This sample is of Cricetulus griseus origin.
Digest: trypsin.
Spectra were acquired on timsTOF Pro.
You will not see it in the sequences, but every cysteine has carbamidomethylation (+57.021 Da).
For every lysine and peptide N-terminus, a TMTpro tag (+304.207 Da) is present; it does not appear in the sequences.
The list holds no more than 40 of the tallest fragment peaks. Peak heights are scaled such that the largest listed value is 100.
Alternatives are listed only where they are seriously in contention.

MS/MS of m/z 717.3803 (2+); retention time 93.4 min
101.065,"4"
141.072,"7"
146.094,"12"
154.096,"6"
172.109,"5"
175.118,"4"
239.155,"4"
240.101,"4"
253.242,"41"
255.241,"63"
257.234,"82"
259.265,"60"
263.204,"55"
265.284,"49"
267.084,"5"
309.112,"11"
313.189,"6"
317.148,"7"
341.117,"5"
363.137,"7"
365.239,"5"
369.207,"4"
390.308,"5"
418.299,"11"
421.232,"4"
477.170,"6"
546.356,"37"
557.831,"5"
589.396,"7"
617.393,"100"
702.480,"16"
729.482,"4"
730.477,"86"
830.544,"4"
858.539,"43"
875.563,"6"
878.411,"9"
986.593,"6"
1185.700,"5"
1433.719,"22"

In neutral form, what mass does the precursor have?
The m/z less the proton mass (1.00728), all multiplied by 2, is 1432.746 Da.

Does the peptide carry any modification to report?
No, nothing to report.

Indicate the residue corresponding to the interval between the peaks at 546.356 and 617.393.
Taking the difference yields 71.037, in agreement with alanine (A), residue mass 71.037.

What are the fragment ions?
418.30 [b1 +I]; 546.36 [b2 +Q]; 617.39 [b3 +A]; 730.48 [b4 +L]; 858.54 [b5 +Q]; 986.59 [b6 +Q]; 1185.70 [b8 +QA]; 589.40 [a3]; 702.48 [a4]; 830.54 [a5]; 313.19 [internal-QAL]

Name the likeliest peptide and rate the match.
IQALQQQADD
P(correct): 99%
Other candidates: none in contention

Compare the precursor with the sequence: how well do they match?
The error is -1.5 ppm, given a calculated m/z of 717.3814.

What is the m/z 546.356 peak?
What appears at m/z 546.356 is b2, namely the first 2 residues (IQ), charge 1+.

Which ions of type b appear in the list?
b1, b2, b3, b4, b5, b6 and b8.